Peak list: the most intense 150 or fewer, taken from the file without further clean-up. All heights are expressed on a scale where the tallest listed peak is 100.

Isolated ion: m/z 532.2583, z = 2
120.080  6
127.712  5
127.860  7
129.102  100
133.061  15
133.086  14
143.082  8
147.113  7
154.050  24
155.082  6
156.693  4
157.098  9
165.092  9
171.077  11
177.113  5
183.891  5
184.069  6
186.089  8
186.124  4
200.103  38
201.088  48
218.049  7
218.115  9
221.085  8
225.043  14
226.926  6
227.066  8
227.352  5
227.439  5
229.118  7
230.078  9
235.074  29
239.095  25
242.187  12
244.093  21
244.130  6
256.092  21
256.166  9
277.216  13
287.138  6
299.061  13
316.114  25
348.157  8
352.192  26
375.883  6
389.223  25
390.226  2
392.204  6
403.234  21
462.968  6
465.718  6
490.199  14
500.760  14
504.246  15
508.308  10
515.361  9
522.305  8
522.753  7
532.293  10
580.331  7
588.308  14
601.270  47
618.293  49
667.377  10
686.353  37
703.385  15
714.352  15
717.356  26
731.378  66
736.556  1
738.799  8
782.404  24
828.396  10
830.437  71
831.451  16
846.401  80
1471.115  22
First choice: KLM(ox)DNIDQA
Estimated probability: 0.99
Mods: oxidation on M3
Chemical formula: C43H74N12O17S
Monoisotopic mass: 1062.5016 Da
Share of listed intensity explained: 39%
Cleavages seen: 6 of 8
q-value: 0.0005
Source protein: Procollagen galactosyltransferase 2 (COLGALT2, Q8IYK4)
Position in protein: 451-459
Species: Homo sapiens
Neutral mass: 1062.502 Da
Identified fragments: y2-H2O at 200.103, y2-NH3 at 201.088, y2 at 218.115, b2 at 242.187, y3-NH3 at 316.114, b3 at 389.223, b3 iso1 at 390.226, internal LM(ox)DN at 490.199, b4 at 504.246, b5-NH3 at 601.270, b5 at 618.293, b6-CH4SO at 667.377, a6 at 703.385, b6-NH3 at 714.352, b6 at 731.378, b7-CH4SO at 782.404, b7-H2O at 828.396, b7 at 846.401
Probably mixed in: SM(ox)LEDVQRA [z=2] - b2 at 235.074, b3 at 348.157, y5 at 588.308, y6 at 717.356, y7 at 830.437

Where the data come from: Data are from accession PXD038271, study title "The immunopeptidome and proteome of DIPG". Sample source (organism): Homo sapiens. Cell pellets lysed in IGEPAL buffer; serial immunoaffinity capture (BB7.2 then W6/32); acid elution, 5 kDa filter, C18 desalting, iRT spike; nanoLC-MS/MS on Q Exactive Plus, DDA, HCD. Sample conditions: strain: SU-DIPG35; material: cultured cells; health: diffuse intrinsic pontine glioma; medium: tumor stem medium; extract: HLA-A2 peptide pull-down (BB7.2); method: Q Exactive Plus, nanoLC-MS/MS DDA. No protease step here; the peptides were measured undigested.